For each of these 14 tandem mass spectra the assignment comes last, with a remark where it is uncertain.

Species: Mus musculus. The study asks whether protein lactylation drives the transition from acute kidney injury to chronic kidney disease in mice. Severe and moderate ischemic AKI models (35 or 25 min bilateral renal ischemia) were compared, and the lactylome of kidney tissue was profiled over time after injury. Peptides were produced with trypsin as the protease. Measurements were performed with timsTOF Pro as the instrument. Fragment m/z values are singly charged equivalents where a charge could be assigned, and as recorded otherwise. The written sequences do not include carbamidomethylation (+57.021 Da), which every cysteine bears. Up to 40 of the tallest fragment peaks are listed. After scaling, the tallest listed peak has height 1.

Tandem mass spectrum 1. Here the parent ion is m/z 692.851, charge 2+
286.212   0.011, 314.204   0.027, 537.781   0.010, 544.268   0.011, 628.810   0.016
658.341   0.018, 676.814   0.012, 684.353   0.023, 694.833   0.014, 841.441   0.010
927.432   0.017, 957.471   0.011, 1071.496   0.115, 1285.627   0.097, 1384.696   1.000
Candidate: VK[hydroxyisobutyryl]DDIESLHDK
Confidence: 0.40
Measured neutral mass: 1383.687 Da
Identified fragments:
parent: 1384.696
y9: 1071.496
y10: 1285.627
b2: 314.204
a2: 286.212
y7: 841.441

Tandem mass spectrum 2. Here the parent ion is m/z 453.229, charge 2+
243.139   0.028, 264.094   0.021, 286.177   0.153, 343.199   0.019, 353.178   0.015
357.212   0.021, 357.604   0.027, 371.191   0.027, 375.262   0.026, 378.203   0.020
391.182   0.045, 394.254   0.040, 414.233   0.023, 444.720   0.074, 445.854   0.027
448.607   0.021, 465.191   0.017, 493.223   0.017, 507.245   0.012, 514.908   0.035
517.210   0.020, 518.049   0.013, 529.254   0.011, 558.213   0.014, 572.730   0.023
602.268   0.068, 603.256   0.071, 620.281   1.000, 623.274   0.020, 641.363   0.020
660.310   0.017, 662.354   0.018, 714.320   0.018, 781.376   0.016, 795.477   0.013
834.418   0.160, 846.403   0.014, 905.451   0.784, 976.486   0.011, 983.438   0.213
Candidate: AK[hydroxyisobutyryl]QDMAR
Confidence: 0.90
Calculated monoisotopic mass: 904.4437 Da
Measured neutral mass: 904.443 Da
Identified fragments:
y5: 620.281
parent: 905.451
y6: 834.418
b2: 286.177
parent-NH3 2+: 444.720
y5-NH3: 603.256
y5-H2O: 602.268
b3: 414.233
int(K[hydroxyisobutyryl]Q): 343.199
b6-NH3: 714.320
b5: 660.310
b4: 529.254

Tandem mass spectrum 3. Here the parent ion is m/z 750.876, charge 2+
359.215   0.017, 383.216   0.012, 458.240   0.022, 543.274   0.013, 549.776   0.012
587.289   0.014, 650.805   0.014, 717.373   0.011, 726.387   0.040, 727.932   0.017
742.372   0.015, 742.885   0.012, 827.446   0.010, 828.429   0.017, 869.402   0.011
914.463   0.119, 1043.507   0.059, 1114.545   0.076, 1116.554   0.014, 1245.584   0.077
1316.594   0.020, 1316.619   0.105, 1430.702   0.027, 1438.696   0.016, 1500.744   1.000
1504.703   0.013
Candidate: ALAMAESTEK[hydroxyisobutyryl]HAR
Confidence: 0.90
Calculated monoisotopic mass: 1499.7402 Da
From protein: E3 ubiquitin-protein ligase HUWE1 (Huwe1, Q7TMY8)
Position in protein: 2163-2175
Measured neutral mass: 1499.737 Da
Identified fragments:
parent: 1500.744
y7: 914.463
y11: 1316.619
y10: 1245.584
y9: 1114.545
y8: 1043.507
y5: 726.387
b5: 458.240
parent-NH3 2+: 742.372
b6: 587.289
y3: 383.216
y6: 827.446

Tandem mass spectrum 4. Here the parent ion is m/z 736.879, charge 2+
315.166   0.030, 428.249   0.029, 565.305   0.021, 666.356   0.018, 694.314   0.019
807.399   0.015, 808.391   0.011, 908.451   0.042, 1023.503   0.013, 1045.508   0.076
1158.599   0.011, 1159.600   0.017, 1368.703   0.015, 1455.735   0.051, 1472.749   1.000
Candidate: NK[Lactyl]IHTLEDFQR
Confidence: 0.85
Calculated monoisotopic mass: 1471.7419 Da
From protein: 3-hydroxyacyl-CoA dehydrogenase type-2 (Hsd17b10, O08756)
Position in protein: 106-116
Measured neutral mass: 1471.743 Da
Identified fragments:
parent: 1472.749
y8: 1045.508
y7: 908.451
b2: 315.166
b3: 428.249
b4: 565.305
y5: 694.314
b5: 666.356
y6: 807.399
b8: 1023.503
y9: 1158.599

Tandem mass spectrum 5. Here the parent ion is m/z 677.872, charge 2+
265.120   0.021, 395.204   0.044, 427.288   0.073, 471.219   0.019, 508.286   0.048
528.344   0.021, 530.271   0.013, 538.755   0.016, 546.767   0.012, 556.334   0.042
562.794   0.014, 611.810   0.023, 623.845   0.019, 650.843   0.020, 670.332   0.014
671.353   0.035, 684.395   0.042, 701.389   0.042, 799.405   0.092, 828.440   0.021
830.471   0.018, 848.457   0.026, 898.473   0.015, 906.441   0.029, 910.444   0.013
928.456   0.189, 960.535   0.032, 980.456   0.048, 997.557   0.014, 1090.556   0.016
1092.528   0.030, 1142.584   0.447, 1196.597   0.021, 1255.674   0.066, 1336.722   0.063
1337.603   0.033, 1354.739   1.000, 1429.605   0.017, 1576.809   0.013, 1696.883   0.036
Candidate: VLK[hydroxyisobutyryl]EQYLGYR
Confidence: 0.90
Calculated monoisotopic mass: 1353.7293 Da
Measured neutral mass: 1353.729 Da
Identified fragments:
parent: 1354.739
y8: 1142.584
y7: 928.456
y6: 799.405
b3: 427.288
y9: 1255.674
y4: 508.286
y3: 395.204
b4: 556.334
b5: 684.395
y5: 671.353
b7: 960.535
y8-H2O 2+: 562.794
y7-H2O: 910.444

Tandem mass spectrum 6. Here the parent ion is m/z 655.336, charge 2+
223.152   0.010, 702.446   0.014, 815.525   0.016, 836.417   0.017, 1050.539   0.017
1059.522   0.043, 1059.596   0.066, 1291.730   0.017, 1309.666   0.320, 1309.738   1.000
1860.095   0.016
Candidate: HISDFK[hydroxyisobutyryl]FAMK
Confidence: 0.25
Next best: HISDFKFAMK[hydroxyisobutyryl] (prob. 0.15)
Measured neutral mass: 1308.657 Da
Identified fragments, assuming the first:
parent: 1309.666
y8: 1059.522
a2: 223.152

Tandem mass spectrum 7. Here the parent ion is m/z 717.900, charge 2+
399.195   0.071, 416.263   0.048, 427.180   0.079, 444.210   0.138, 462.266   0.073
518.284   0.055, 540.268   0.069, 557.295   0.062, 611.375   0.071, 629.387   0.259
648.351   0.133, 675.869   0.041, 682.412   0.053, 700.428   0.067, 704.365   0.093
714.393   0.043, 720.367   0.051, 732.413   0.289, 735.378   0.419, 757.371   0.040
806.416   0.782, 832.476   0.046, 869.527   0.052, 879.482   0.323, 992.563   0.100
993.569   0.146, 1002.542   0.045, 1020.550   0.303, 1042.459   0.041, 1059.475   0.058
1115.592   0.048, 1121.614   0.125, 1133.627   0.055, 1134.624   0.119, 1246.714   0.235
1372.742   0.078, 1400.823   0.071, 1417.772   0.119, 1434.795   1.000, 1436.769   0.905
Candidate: TSLLK[hydroxyisobutyryl]ASWSSLR
Confidence: 0.90
Calculated monoisotopic mass: 1433.7878 Da
From protein: Ras-interacting protein 1 (Rasip1, Q3U0S6)
Position in protein: 842-853
Measured neutral mass: 1433.785 Da
Identified fragments:
parent: 1434.795
y7: 806.416
y6: 735.378
y8: 1020.550
b5: 629.387
y10: 1246.714
y5: 648.351
y4: 462.266
b5-H2O: 611.375
b6: 700.428
y9: 1133.627
b6-H2O: 682.412
y8-H2O: 1002.542

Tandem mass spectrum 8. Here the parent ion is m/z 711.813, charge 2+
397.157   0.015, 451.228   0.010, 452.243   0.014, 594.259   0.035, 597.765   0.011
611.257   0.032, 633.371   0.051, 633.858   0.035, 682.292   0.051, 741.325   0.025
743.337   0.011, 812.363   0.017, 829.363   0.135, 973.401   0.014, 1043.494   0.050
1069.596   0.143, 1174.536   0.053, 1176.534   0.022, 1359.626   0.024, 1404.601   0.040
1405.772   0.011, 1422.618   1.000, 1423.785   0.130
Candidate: TM[Oxidation]MK[hydroxyisobutyryl]FACFER
Confidence: 0.85
Calculated monoisotopic mass: 1421.6142 Da
From protein: Solute carrier family 25 member 3 (Slc25a3, Q8VEM8)
Position in protein: 226-235
Measured neutral mass: 1421.611 Da
Identified fragments:
parent: 1422.618
y6: 829.363
y8: 1174.536
y5: 682.292
y7: 1043.494
b4: 594.259
y4: 611.257
b5: 741.325
b6: 812.363
y3: 451.228

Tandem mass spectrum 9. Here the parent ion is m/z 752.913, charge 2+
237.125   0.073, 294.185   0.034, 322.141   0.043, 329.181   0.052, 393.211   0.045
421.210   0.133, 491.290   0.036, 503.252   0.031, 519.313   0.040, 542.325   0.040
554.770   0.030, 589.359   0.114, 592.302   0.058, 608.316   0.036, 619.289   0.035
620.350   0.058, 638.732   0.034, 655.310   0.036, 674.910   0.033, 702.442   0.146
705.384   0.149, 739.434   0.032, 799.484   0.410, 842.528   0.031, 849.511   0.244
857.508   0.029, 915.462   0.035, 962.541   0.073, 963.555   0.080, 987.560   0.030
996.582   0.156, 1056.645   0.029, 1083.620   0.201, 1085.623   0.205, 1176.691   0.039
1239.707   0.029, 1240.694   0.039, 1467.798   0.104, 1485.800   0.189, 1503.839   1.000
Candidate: TYGVSFFLVK[hydroxyisobutyryl]EK at M+1
Confidence: 0.60
Next best: TYGVSFFLVKEK[hydroxyisobutyryl] at M+1 (prob. 0.15)
Measured neutral mass: 1503.811 Da (M+1 peak)
Identified fragments, assuming the first:
y6: 849.511
y8: 1083.620
y7: 996.582
y5: 702.442
b4: 421.210
y4: 589.359
a2: 237.125
y10 2+: 620.350
b3: 322.141
b6: 655.310
b8: 915.462
y10: 1239.707

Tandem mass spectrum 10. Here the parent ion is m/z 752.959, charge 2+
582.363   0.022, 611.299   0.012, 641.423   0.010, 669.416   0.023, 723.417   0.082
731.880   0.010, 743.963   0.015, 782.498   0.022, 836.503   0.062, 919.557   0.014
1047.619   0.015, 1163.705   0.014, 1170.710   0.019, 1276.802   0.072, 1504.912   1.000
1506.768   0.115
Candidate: LDILK[hydroxyisobutyryl]IHAGPITK
Confidence: 0.90
Calculated monoisotopic mass: 1503.9025 Da
From protein: 26S proteasome regulatory subunit 10B (Psmc6, P62334)
Position in protein: 310-322
Measured neutral mass: 1503.903 Da
Identified fragments:
parent: 1504.912
y7: 723.417
y11: 1276.802
y8: 836.503
b5: 669.416
b6: 782.498
y10 2+: 582.363
parent-H2O 2+: 743.963
b9: 1047.619
b7: 919.557
y10: 1163.705
a5: 641.423

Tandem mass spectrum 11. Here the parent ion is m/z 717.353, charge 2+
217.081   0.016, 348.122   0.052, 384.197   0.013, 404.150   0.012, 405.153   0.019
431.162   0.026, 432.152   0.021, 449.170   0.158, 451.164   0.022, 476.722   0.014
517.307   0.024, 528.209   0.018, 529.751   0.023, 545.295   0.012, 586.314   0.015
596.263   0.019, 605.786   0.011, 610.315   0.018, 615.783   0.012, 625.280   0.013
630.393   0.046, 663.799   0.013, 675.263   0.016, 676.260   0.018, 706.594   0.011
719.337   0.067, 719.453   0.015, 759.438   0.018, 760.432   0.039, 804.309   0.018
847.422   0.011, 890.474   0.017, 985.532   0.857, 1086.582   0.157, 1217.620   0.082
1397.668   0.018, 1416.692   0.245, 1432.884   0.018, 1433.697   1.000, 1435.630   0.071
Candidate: SEMTPEELQK[hydroxyisobutyryl]R
Confidence: 0.90
Calculated monoisotopic mass: 1432.6868 Da
From protein: Small nuclear ribonucleoprotein Sm D2 (Snrpd2, P62317)
Position in protein: 9-19
Measured neutral mass: 1432.691 Da
Identified fragments:
parent: 1433.697
y7: 985.532
b4: 449.170
y8: 1086.582
y9: 1217.620
b3: 348.122
y4: 630.393
b4-H2O: 431.162
y3: 517.307
b5-H2O: 528.209
y5: 759.438
b7: 804.309
b2: 217.081
b6: 675.263

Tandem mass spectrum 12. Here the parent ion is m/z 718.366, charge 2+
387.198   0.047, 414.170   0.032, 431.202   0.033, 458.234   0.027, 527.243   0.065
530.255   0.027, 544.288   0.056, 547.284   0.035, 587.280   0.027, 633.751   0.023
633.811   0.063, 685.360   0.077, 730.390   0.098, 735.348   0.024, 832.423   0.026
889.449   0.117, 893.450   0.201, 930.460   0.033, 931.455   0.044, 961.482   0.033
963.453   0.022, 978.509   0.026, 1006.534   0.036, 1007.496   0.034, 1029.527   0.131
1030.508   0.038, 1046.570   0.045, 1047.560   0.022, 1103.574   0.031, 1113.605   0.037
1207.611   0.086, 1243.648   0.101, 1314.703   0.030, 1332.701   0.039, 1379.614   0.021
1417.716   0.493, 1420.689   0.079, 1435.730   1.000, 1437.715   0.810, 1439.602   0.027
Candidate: QGFK[hydroxyisobutyryl]GFQVAPDR
Confidence: 0.40
Measured neutral mass: 1434.717 Da
Identified fragments:
parent: 1435.730
y8: 889.449
y6: 685.360
y3: 387.198
b4: 547.284
b8-NH3: 961.482
y9: 1103.574
b4-NH3: 530.255
y4: 458.234
b5-NH3: 587.280
y7: 832.423
b8: 978.509

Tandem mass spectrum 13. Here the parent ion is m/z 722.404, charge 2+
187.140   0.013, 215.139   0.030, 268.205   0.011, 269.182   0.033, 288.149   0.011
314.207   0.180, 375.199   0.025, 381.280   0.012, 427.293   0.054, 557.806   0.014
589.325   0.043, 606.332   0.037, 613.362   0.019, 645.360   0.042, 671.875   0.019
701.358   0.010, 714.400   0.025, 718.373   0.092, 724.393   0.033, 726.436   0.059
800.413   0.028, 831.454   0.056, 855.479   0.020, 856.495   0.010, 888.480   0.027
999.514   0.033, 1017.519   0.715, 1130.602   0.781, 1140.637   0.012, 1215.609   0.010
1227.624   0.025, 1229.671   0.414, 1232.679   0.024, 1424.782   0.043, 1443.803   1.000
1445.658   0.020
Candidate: TLVLEGLEK[hydroxyisobutyryl]AER
Confidence: 0.90
Calculated monoisotopic mass: 1442.7981 Da
From protein: von Willebrand factor A domain-containing protein 8 (Vwa8, Q8CC88)
Position in protein: 171-182
Measured neutral mass: 1442.793 Da
Identified fragments:
parent: 1443.803
y9: 1130.602
y8: 1017.519
y10: 1229.671
b3: 314.207
y5: 718.373
b7: 726.436
y6: 831.454
b4: 427.293
y4: 589.325
y10-H2O 2+: 606.332
y8-H2O: 999.514
b2: 215.139
y7: 888.480
y3: 375.199
b8: 855.479
b6: 613.362
y11 2+: 671.875
b10: 1140.637

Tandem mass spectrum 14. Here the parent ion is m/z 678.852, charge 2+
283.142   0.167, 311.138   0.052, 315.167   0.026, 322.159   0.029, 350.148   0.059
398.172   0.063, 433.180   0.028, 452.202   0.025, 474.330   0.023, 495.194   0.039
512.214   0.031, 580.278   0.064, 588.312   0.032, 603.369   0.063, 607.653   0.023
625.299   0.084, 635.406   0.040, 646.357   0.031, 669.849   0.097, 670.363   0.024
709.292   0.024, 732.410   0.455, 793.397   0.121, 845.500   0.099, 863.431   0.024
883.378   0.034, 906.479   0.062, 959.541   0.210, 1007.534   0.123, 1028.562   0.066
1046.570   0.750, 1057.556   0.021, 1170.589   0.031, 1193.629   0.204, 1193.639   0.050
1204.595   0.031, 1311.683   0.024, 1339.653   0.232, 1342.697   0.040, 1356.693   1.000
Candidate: YFSNIEEK[hydroxyisobutyryl]IK
Confidence: 0.85
Calculated monoisotopic mass: 1355.6973 Da
From protein: Iron-sulfur cluster co-chaperone protein HscB (Hscb, Q8K3A0)
Position in protein: 219-228
Measured neutral mass: 1355.689 Da
Identified fragments:
y8: 1046.570
y5: 732.410
y7: 959.541
a2: 283.142
y6: 845.500
parent-H2O 2+: 669.849
b5: 625.299
y8-H2O: 1028.562
b3: 398.172
y4: 603.369
b2: 311.138
y9: 1193.639
b4-NH3: 495.194
b7: 883.378
y9-H2O 2+: 588.312
b4: 512.214
int(SNI): 315.167
y3: 474.330